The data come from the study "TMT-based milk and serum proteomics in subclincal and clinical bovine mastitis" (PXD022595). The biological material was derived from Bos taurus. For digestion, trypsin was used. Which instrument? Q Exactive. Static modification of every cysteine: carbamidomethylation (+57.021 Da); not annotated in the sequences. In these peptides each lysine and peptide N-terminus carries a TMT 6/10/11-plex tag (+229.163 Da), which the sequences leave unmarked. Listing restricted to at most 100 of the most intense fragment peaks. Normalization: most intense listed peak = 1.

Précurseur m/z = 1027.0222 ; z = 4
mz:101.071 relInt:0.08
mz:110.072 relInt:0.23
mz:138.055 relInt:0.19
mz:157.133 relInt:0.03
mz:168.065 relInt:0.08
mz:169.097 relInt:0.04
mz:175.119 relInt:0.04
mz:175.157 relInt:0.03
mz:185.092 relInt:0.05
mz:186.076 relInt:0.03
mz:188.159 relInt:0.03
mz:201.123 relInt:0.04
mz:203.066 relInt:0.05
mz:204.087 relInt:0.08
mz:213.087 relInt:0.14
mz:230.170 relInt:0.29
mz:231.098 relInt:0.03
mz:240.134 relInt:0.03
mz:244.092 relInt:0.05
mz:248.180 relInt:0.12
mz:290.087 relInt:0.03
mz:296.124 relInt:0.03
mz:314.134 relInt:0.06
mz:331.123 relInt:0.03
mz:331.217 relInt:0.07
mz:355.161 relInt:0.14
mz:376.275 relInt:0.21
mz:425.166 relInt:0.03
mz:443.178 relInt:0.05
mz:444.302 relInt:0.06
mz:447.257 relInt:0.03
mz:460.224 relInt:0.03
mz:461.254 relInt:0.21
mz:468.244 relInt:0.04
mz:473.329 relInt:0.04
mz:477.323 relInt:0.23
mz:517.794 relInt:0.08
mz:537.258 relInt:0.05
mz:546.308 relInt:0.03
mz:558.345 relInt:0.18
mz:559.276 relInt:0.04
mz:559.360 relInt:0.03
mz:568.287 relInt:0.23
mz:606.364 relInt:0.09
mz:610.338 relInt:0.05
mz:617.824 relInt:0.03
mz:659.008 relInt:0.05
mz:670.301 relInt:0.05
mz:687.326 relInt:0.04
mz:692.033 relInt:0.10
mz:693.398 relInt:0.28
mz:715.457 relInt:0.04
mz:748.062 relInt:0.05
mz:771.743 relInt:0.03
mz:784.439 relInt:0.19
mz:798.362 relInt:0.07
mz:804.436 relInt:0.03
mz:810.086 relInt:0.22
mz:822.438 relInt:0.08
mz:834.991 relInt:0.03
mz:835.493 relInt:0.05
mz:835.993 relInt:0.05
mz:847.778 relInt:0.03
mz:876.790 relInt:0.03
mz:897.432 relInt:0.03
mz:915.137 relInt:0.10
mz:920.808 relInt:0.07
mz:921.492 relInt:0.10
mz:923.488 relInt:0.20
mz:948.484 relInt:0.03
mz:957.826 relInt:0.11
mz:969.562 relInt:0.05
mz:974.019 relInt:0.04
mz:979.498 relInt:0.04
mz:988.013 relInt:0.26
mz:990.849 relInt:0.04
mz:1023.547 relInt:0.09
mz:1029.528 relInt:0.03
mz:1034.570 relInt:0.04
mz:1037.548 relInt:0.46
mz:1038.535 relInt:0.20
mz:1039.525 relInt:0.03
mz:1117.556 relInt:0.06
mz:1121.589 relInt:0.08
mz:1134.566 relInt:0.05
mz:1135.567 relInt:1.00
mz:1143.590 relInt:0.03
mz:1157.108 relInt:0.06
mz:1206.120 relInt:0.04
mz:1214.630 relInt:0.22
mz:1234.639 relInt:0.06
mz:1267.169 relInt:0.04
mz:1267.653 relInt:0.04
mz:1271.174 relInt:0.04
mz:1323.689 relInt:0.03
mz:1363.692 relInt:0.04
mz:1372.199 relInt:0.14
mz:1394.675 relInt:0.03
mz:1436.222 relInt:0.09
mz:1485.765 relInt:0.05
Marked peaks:
376.275 → y1 +K
477.323 → y2 +T
606.364 → y3 +E
693.398 → y4 +S
822.438 → y5 +E
923.488 → y6 +T
1135.567 → y8 +PD
568.287 → y8++
1234.639 → y9 +V
617.824 → y9++
331.217 → b1 +T
444.302 → b2 +L
558.345 → b3 +N
784.439 → b5 +PE
921.492 → b6 +H
461.254 → b6++
1034.570 → b7 +L
517.794 → b7++
546.308 → b8++ +G
610.338 → b9++ +Q
988.013 → b16++
659.008 → b16+++
1037.548 → b17++ +V
692.033 → b17+++
1121.589 → b19++ +PA
748.062 → b19+++
1157.108 → b20++ +A
771.743 → b20+++
1214.630 → b21++ +D
810.086 → b21+++
1271.174 → b22++ +L
847.778 → b22+++
876.790 → b23+++ +S
1372.199 → b24++ +D
915.137 → b24+++
1436.222 → b25++ +Q
957.826 → b25+++
1485.765 → b26++ +V
990.849 → b26+++
804.436 → y5-H2O
1117.556 → y8-H2O
559.276 → y8-H2O++
979.498 → b16-NH3++
1206.120 → b21-NH3++
1363.692 → b24-NH3++
169.097 → int(PA)
185.092 → int(PD-CO)
201.123 → int(LS)
203.066 → int(SD)
213.087 → int(PD)
231.098 → int(TE)
240.134 → int(PAA)
244.092 → int(DQ)
296.124 → int(PDT-H2O)
314.134 → int(PDT)
331.123 → int(SDQ)
355.161 → int(PAAD)
443.178 → int(PDTE)
468.244 → int(PAADL)
101.071 → imm Q
110.072 → imm H
230.170 → cleaved tag
Rank 1: TLNPEHLGQGGVQREEVPAADLSDQVPDTESETK
Estimated confidence: 0.99
Modifications: only the fixed ones | Molecular formula: C168[13C]8H284N46[15N]2O64 | Calculated mass: 4104.0653 Da | Precursor mass error: -1.4 ppm | Share of listed intensity explained: 78% | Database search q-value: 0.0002